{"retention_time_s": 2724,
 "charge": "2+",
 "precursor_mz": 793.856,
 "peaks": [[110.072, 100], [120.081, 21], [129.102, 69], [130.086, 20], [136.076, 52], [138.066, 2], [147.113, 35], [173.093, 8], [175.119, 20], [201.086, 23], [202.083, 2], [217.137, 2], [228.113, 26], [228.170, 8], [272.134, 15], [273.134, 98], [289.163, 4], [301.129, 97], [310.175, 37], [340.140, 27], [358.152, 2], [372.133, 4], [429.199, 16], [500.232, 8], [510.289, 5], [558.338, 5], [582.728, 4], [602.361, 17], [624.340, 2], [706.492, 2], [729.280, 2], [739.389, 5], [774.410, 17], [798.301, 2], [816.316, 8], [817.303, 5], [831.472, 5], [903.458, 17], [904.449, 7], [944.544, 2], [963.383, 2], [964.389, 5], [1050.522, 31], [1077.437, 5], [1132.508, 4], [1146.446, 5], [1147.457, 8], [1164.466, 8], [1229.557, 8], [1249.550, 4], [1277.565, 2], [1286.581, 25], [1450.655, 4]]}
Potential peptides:
* HYGPC[+57.0215]NSFNSLYK - 0.99
PTMs: carbamidomethylation on C5; Elemental formula: C71H99N19O21S; Calculated mass: 1585.6984 Da; Share of listed intensity explained: 71%; Cleavages seen: 10 of 12; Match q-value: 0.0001; Residues whose order the peaks leave open: H1-Y2, C5-N6
Marked peaks:
110.07  immonium H
120.08  immonium F
129.10  y1-H2O
130.09  y1-NH3
136.08  immonium Y
147.11  y1
202.08  internal NS
273.13  a2
301.13  b2
310.18  y2
340.14  b3-H2O
358.15  b3
372.13  internal PC[+57.0215]N
510.29  y4
582.73  b10 2+
624.34  y5
729.28  b6
798.30  b7-H2O
816.32  b7
963.38  b8
1077.44  b9
1132.51  y9
1146.45  b10-H2O
1164.47  b10
1229.56  y10
1286.58  y11

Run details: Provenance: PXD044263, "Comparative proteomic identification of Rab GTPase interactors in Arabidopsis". The sample was sourced from Arabidopsis thaliana. Sample conditions: strain: Col-0; material: roots; treatment: naphthyl acetic acid; dose: 5 µM; time: 3 days after treatment (17 days growth); medium: 0.3x Murashige and Skoog, 1% sucrose, liquid; extract: anti-GFP co-immunoprecipitation of crosslinked microsomes. Protein digestion was performed with trypsin. Spectra were acquired on Q Exactive.